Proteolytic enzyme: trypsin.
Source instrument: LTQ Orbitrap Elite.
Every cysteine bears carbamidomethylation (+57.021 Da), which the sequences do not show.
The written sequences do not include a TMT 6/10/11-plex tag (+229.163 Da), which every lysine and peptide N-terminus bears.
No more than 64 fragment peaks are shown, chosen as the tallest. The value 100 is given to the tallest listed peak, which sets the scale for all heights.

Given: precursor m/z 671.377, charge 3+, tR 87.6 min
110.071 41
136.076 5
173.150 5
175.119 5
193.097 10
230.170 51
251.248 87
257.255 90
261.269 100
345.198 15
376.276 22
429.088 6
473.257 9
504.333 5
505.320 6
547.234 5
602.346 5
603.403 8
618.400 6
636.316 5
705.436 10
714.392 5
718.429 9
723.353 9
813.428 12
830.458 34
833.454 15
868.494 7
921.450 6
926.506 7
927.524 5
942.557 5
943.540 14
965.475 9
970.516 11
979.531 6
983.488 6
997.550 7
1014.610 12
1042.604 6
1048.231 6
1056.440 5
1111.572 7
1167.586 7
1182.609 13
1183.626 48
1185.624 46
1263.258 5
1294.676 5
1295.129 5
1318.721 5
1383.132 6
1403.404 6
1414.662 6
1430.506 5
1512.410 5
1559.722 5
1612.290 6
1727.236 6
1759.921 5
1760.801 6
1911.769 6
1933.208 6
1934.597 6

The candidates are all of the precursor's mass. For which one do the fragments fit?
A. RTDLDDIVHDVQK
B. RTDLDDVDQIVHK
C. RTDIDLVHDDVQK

C

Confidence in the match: very high
Assignments: 110.071 (immonium H), 230.170 (whole tag), 376.276 (y1), 504.333 (y2), 602.346 (b3), 603.403 (y3), 718.429 (y4), 813.428 (b5-NH3), 830.458 (b5), 833.454 (y5), 926.506 (b6-NH3), 943.540 (b6), 970.516 (y6), 1014.610 (a7), 1042.604 (b7), 1294.676 (b9)